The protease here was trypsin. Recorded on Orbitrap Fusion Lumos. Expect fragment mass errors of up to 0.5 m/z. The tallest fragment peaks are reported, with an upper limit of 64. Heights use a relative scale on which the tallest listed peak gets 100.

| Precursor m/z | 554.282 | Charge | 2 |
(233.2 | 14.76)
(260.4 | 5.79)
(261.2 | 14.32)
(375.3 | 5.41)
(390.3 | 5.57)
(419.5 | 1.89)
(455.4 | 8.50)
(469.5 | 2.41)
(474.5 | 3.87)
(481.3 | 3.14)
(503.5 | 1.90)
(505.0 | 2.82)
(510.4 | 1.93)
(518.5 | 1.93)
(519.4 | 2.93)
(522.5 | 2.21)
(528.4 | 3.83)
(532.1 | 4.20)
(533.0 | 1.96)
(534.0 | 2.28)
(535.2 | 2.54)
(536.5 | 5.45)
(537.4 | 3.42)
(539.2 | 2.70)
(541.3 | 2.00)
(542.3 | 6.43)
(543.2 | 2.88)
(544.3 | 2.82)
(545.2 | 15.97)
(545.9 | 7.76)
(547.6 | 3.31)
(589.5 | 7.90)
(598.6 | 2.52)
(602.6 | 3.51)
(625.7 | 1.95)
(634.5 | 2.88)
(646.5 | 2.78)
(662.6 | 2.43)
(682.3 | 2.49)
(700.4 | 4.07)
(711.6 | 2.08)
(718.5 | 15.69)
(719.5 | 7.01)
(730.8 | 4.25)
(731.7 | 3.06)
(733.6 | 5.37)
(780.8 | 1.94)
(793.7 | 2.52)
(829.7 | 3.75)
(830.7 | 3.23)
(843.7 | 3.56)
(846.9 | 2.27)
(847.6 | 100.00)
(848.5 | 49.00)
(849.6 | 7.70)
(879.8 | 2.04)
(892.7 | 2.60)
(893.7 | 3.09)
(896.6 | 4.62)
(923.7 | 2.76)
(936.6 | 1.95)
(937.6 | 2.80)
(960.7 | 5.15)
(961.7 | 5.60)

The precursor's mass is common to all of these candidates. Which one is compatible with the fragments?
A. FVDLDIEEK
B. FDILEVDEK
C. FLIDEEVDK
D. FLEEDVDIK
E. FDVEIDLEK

The answer is D.

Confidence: almost certain, 99%
Explained peaks:
233.2 → a2
260.4 → y2
261.2 → b2
375.3 → y3
390.3 → b3
474.5 → y4
519.4 → b4
545.2 → prec-H2O(2+)
589.5 → y5
634.5 → b5
718.5 → y6
719.5 → y6 iso1
733.6 → b6
829.7 → y7-H2O
847.6 → y7
960.7 → y8
961.7 → b8